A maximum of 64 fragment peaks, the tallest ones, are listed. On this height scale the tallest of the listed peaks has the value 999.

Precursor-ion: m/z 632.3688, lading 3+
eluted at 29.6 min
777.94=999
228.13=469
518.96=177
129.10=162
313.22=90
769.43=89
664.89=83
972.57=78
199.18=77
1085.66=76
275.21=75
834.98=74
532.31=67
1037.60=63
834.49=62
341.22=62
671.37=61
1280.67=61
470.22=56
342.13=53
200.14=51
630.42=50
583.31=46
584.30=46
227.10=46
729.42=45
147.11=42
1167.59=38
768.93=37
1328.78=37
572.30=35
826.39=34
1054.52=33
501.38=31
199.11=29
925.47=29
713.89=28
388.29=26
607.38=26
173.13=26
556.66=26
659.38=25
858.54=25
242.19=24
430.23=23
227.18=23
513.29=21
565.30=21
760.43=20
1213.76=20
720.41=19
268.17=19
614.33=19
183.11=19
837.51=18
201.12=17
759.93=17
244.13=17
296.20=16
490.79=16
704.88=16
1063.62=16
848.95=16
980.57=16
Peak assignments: y1 +K (147.11), y2 +K (275.21), y3 +L (388.29), y4 +I (501.38), y5 +E (630.42), y7 +EV (858.54), y8 +N (972.57), y9 +L (1085.66), y10 +K (1213.76), y10^2+ (607.38), y11 +D (1328.78), y11^2+ (664.89), y12^2+ +E (729.42), y13^2+ +P (777.94), y14^2+ +L (834.49), y14^3+ (556.66), b3 +GGL (228.13), b4 +L (341.22), y1-H2O (129.10), y12-H2O^2+ (720.41), y13-H2O^2+ (768.93), y13-NH3^2+ (769.43), a3 (200.14), a4 (313.22), int PE-CO (199.11), int PE (227.10), int KL (242.19), int DK (244.13), int PED (342.13), int PEDK (470.22), int PEDKL (583.31), y14^2+ isotope (834.98)
Peptide: GGLLPEDKLNEVEILKK (near certain, 99%)
Modified residues: none
Precursor mass error: +3.7 ppm
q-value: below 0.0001
Protein match: P-type Zn(2+) transporter (Celly_3222, F0REM4)
Location: 515-531
Species: Cellulophaga lytica
Observed mass: 1894.085 Da
Further peaks fit a co-eluting peptide: IIGPIVVAAPDAK, charge 2, m/z 632.39; its peaks: b2 (227.18), y4 (430.23), y6 (572.30), y7 (671.37), y11 (1037.60)

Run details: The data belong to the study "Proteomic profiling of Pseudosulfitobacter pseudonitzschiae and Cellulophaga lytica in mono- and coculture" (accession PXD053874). The study's record names Cellulophaga lytica and Pseudosulfitobacter pseudonitzschiae. Protease for the digest: trypsin. Measured on Orbitrap Exploris 480 (HCD).